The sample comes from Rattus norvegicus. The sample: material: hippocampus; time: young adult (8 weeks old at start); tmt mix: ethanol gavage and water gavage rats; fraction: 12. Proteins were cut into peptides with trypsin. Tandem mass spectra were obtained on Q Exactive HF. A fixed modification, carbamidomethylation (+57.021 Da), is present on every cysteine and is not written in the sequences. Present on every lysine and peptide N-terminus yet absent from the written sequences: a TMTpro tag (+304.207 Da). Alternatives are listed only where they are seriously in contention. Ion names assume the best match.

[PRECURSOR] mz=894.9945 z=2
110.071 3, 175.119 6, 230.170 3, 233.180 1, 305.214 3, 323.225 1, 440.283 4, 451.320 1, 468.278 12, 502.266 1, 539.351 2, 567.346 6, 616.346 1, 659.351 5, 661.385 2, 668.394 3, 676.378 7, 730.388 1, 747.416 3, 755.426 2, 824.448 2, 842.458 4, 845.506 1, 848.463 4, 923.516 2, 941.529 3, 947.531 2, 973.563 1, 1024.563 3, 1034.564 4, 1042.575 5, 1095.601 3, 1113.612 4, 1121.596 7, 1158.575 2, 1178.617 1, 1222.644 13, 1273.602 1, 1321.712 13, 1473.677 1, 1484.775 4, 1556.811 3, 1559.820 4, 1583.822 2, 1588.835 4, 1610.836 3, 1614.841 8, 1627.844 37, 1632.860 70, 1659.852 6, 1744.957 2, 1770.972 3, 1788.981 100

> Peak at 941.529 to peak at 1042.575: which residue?
The separation is 101.046, consistent with threonine (T) at residue mass 101.048.

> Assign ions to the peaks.
175.119 -> y1, 676.378 -> y6, 747.416 -> y7, 848.463 -> y8, 947.531 -> y9, 1034.564 -> y10, 1121.596 -> y11, 1222.644 -> y12, 1321.712 -> y13, 468.278 -> b1, 567.346 -> b2, 668.394 -> b3, 755.426 -> b4, 842.458 -> b5, 941.529 -> b6, 1042.575 -> b7, 1113.612 -> b8, 659.351 -> y6-17, 730.388 -> y7-17, 824.448 -> b5-18, 923.516 -> b6-18, 1024.563 -> b7-18, 1095.601 -> b8-18, 440.283 -> a1, 539.351 -> a2, 1788.981 -> prec, 502.266 -> int. PGSFL, 305.214 -> whole tag

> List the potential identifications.
YVTSSVTAPGSFLR (confidence 0.99)

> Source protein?
Inactive hydroxysteroid dehydrogenase-like protein 1 (Hsdl1, Q4V8B7), residues 250 to 263.